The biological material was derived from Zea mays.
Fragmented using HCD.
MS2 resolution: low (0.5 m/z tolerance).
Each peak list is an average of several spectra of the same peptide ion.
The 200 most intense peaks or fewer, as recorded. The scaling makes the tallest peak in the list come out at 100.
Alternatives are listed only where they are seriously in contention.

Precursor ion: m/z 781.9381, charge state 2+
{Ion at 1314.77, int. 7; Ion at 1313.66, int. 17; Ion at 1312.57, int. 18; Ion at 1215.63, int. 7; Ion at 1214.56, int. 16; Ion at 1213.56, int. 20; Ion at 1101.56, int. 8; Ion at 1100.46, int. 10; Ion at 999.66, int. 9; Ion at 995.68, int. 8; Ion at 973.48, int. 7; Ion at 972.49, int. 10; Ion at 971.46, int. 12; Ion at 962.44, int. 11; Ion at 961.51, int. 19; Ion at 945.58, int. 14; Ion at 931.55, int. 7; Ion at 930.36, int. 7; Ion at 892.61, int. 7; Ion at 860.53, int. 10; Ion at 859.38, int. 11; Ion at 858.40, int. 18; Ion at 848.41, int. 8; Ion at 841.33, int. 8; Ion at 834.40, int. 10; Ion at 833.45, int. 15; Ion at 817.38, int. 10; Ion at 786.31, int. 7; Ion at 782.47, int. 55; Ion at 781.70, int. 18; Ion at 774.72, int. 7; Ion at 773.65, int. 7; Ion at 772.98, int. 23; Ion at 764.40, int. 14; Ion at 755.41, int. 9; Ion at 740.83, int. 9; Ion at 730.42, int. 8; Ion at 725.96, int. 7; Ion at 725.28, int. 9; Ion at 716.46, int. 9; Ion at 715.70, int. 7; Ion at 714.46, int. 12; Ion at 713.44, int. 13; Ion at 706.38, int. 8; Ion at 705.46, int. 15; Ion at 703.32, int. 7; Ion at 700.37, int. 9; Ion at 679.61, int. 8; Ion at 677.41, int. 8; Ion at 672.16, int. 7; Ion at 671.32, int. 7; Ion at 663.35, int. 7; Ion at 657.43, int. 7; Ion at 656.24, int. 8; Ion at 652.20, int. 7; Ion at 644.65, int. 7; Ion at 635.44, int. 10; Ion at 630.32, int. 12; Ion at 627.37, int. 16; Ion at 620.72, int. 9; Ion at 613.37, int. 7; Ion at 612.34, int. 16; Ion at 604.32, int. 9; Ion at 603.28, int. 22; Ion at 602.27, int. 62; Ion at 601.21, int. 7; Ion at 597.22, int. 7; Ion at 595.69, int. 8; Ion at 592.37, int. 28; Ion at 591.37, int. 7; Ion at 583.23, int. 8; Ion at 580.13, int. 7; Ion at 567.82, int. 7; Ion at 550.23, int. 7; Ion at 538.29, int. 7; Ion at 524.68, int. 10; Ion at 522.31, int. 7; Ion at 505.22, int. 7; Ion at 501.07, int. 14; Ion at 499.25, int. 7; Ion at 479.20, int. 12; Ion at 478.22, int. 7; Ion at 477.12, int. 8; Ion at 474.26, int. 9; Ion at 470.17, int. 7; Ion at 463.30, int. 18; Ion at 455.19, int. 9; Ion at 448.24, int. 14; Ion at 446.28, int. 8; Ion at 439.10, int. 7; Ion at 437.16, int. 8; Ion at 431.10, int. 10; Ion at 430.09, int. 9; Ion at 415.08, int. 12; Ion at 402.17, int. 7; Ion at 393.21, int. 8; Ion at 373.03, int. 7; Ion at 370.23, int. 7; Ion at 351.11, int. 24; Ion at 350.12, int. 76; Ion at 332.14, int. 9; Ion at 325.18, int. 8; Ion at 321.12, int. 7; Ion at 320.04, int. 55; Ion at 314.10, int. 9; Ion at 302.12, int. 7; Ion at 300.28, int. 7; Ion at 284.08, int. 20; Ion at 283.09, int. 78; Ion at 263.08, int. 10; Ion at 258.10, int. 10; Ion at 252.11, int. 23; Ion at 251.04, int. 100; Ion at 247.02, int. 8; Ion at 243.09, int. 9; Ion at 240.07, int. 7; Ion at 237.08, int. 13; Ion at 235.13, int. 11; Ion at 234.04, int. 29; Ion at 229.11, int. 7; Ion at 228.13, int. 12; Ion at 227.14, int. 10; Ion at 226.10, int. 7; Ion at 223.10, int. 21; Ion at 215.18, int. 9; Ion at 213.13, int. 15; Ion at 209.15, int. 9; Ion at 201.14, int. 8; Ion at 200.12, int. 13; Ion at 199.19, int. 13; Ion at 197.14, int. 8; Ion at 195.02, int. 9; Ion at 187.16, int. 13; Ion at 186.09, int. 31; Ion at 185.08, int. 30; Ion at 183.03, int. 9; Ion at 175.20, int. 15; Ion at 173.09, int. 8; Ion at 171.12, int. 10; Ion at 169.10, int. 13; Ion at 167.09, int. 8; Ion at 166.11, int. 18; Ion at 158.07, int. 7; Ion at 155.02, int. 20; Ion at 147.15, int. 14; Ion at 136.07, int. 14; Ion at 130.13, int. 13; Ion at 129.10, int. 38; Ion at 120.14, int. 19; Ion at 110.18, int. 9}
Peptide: LHVIELGAQPGKPGF, probability 99%
Mods: none
Chemical formula: C73H115N19O19
Calculated monoisotopic mass: 1561.8617 Da
Residues the ladder does not order: L1-H2, G7-A8, P13-G14
Peak labels: 166.11 = y1 | 320.04 = y3 | 448.24 = y4 | 505.22 = y5 | 602.27 = y6 | 730.42 = y7 | 858.40 = y9 | 971.46 = y10 | 1100.46 = y11 | 1213.56 = y12 | 1312.57 = y13 | 251.04 = b2 | 350.12 = b3 | 463.30 = b4 | 592.37 = b5 | 705.46 = b6 | 833.45 = b8 | 961.51 = b9 | 302.12 = y3-H2O | 841.33 = y9-NH3 | 332.14 = b3-H2O | 677.41 = a6 | 223.10 = y2 or a2 | 772.98 = parent-H2O++ | 120.14 = imm(F) | 351.11 = b3 iso1 | 603.28 = y6 iso1 | 706.38 = b6 iso1 | 834.40 = b8 iso1 | 859.38 = y9 iso1 | 962.44 = b9 iso1 | 1101.56 = y11 iso1 | 1214.56 = y12 iso1 | 1313.66 = y13 iso1